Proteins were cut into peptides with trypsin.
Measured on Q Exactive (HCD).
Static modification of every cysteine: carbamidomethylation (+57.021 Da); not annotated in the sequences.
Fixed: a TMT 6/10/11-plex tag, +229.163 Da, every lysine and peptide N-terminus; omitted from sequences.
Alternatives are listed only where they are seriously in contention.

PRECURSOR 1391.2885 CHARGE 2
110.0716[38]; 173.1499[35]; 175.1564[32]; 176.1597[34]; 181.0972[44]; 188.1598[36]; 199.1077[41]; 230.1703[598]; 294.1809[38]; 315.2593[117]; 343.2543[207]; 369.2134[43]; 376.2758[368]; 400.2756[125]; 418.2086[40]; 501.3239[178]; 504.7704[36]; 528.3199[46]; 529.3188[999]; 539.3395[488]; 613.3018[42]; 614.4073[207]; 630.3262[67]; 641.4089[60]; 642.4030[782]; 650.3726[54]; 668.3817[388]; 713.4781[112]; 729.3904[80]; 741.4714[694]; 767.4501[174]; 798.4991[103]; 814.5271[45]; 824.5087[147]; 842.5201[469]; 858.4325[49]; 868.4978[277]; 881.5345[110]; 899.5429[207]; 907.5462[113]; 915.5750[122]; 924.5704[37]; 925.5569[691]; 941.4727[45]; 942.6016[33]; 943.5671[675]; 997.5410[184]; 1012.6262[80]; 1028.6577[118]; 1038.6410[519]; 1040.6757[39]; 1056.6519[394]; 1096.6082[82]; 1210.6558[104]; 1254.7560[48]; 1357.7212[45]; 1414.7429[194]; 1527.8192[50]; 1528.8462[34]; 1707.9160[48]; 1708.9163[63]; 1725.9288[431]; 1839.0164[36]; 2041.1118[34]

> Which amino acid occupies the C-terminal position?
Lysine, K.

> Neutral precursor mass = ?
A neutral mass of 2780.562 Da follows from (m/z − 1.00728) × 2.

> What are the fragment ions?
376.2758 = y1 +K | 539.3395 = y2 +Y | 668.3817 = y3 +E | 767.4501 = y4 +V | 868.4978 = y5 +T | 997.5410 = y6 +E | 1096.6082 = y7 +V | 1210.6558 = y8 +N | 1357.7212 = y9 +F | 1414.7429 = y10 +G | 1527.8192 = y11 +I | 1725.9288 = y13 +PT | 1839.0164 = y14 +I | 2041.1118 = y16 +TT | 343.2543 = b1 +L | 400.2756 = b2 +G | 529.3188 = b3 +E | 642.4030 = b4 +I | 741.4714 = b5 +V | 842.5201 = b6 +T | 943.5671 = b7 +T | 1056.6519 = b8 +I | 1254.7560 = b10 +PT | 650.3726 = y3-H2O | 1707.9160 = y13-H2O | 824.5087 = b6-H2O | 925.5569 = b7-H2O | 1038.6410 = b8-H2O | 315.2593 = a1 | 501.3239 = a3 | 614.4073 = a4 | 713.4781 = a5 | 814.5271 = a6 | 915.5750 = a7 | 1028.6577 = a8 | 181.0972 = int PT-H2O | 199.1077 = int PT | 369.2134 = int PTIG | 418.2086 = int GFNV | 630.3262 = int PTIGFN | 230.1703 = tag ion | 1708.9163 = y13-H2O isotope

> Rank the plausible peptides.
LGEIVTTIPTIGFNVETVEYK
Estimated confidence: confident
Other candidates: none found

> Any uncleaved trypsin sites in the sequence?
None present.